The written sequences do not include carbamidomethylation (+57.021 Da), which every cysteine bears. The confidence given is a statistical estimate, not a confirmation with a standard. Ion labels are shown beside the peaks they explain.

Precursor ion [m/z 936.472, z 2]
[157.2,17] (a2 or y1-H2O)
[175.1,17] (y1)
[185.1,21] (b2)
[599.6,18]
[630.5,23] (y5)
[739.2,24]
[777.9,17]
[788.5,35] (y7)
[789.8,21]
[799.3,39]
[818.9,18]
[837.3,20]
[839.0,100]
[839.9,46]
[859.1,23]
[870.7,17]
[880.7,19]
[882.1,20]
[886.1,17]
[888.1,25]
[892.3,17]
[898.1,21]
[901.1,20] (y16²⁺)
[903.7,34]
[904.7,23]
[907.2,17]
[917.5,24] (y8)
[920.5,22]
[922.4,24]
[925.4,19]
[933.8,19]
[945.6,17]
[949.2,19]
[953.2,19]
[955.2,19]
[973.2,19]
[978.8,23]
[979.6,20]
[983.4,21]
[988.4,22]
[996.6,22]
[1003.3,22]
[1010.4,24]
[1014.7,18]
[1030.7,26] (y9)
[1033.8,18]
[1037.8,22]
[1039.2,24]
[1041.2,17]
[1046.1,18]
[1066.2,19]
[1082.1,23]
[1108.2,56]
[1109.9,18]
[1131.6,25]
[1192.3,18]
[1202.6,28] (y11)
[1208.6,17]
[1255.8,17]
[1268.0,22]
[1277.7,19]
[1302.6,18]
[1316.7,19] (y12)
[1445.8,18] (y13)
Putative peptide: ALLEENGDIESAIDNLR (confidence 0.99)
Mods: none
Cleavages seen: 10 of 16
Protein match: Elongation factor Ts (tsf, P57326)
Stretches of unproven order: L3-E4, G7-D8, S11-A12, I13-L16

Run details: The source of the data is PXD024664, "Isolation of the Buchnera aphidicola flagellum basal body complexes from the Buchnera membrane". The sample analysed here came from Buchnera aphidicola str. APS (Acyrthosiphon pisum). Experimental condition: strain: APS (symbiont of Acyrthosiphon pisum); material: Buchnera cells isolated from pea aphids; host: Acyrthosiphon pisum line LSR1, 4th instar. The protein sample was treated with trypsin for digestion. The measurements were made on Orbitrap Fusion. MS2 resolution: low (0.5 m/z tolerance).